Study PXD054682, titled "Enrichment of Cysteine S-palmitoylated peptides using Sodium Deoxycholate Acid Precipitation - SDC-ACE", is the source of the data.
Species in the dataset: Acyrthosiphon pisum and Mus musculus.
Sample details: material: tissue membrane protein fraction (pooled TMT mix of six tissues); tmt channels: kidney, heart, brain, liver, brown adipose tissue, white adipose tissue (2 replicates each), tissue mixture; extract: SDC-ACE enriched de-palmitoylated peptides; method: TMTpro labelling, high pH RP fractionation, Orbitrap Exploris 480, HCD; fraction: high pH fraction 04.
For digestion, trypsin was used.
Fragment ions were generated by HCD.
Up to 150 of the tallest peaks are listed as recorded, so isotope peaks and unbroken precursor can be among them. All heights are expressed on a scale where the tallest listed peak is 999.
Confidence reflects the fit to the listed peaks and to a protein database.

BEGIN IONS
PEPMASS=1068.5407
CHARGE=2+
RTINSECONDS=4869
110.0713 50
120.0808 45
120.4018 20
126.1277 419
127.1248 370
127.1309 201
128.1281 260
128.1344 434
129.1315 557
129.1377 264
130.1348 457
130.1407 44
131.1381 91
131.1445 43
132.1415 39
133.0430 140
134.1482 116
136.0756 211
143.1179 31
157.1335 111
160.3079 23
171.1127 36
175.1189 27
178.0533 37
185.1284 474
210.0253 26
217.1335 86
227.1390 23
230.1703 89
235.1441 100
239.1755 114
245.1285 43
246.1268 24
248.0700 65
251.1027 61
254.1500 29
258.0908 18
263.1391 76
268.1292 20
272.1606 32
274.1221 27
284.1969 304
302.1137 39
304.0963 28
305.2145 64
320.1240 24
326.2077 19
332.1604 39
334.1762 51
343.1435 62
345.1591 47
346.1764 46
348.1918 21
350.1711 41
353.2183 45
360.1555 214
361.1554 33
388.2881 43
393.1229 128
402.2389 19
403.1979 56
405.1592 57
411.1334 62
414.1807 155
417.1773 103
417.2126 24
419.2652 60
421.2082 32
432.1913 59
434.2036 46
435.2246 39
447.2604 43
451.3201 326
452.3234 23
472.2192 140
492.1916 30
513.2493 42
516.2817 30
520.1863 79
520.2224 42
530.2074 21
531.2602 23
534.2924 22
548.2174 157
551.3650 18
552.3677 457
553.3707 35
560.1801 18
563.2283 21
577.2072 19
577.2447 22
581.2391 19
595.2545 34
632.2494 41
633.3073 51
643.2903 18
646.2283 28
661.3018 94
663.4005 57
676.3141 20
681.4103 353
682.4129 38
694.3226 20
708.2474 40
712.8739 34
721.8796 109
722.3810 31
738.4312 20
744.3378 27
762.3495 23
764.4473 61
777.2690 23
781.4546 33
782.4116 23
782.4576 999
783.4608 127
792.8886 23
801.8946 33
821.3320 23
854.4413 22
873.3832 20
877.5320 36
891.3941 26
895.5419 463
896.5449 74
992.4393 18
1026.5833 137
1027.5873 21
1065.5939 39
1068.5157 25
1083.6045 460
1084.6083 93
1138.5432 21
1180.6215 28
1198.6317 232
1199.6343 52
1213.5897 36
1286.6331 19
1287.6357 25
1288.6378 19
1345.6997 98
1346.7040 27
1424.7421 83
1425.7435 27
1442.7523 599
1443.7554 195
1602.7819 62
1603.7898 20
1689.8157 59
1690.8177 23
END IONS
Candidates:
* IAVYSC(+57.02)PFDGMITETK(+304.21) | confident
Modified residues: carbamidomethylation on C6 and a TMTpro tag on K16; Precursor mass error: +3.0 ppm; Backbone bonds with an ion: 14 of 15; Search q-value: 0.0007; Order taken from the database: I1-A2
What each peak is: imm F at 120.0808 | reporter at 126.1277 | reporter at 127.1248 | reporter at 127.1309 | reporter at 128.1281 | reporter at 128.1344 | reporter at 129.1315 | reporter at 129.1377 | reporter at 130.1348 | reporter at 130.1407 | reporter at 131.1381 | reporter at 131.1445 | reporter at 132.1415 | imm C(cam) at 133.0430 | reporter at 134.1482 | imm Y at 136.0756 | internal AV-CO at 143.1179 | a2 at 157.1335 | internal AV at 171.1127 | b2 at 185.1284 | internal PF-CO at 217.1335 | internal VY-CO at 235.1441 | internal PF at 245.1285 | internal SC(+57.02) at 248.0700 | internal YS at 251.1027 | internal C(+57.02)P at 258.0908 | internal VY at 263.1391 | b3 at 284.1969 | internal DGM at 304.0963 | whole tag at 305.2145 | internal FDG at 320.1240 | internal VYS-H2O at 332.1604 | internal AVY at 334.1762 | internal VYS at 350.1711 | internal PFD at 360.1555 | internal PFD isotope at 361.1554 | internal YSC(+57.02)-H2O at 393.1229 | internal GMIT at 403.1979 | internal C(+57.02)PF at 405.1592 | internal YSC(+57.02) at 411.1334 | internal PFDG at 417.1773 | a4 at 419.2652 | internal AVYS at 421.2082 | b4 at 447.2604 | y1 at 451.3201 | y1 isotope at 452.3234 | internal SC(+57.02)PF at 492.1916 | b5-H2O at 516.2817 | internal C(+57.02)PFD at 520.1863 | b5 at 534.2924 | internal PFDGM at 548.2174 | y2 at 552.3677 | y2 isotope at 553.3707 | internal PFDGMI at 661.3018 | y3-H2O at 663.4005 | b6-H2O at 676.3141 | y3 at 681.4103 | y3 isotope at 682.4129 | b6 at 694.3226 | y10-H2O²⁺ at 712.8739 | y10²⁺ at 721.8796 | y10²⁺ isotope at 722.3810 | y4-H2O at 764.4473 | y4 at 782.4576 | y4 isotope at 783.4608 | y11-H2O²⁺ at 792.8886 | y11²⁺ at 801.8946 | y5-H2O at 877.5320 | y5 at 895.5419 | y5 isotope at 896.5449 | y6 at 1026.5833 | y6 isotope at 1027.5873 | y7-H2O at 1065.5939 | y7 at 1083.6045 | y7 isotope at 1084.6083 | y8-H2O at 1180.6215 | y8 at 1198.6317 | y8 isotope at 1199.6343 | y9 at 1345.6997 | y9 isotope at 1346.7040 | y10-H2O at 1424.7421 | y10-H2O isotope at 1425.7435 | y10 at 1442.7523 | y10 isotope at 1443.7554 | y11 at 1602.7819 | y11 isotope at 1603.7898 | y12 at 1689.8157 | y12 isotope at 1690.8177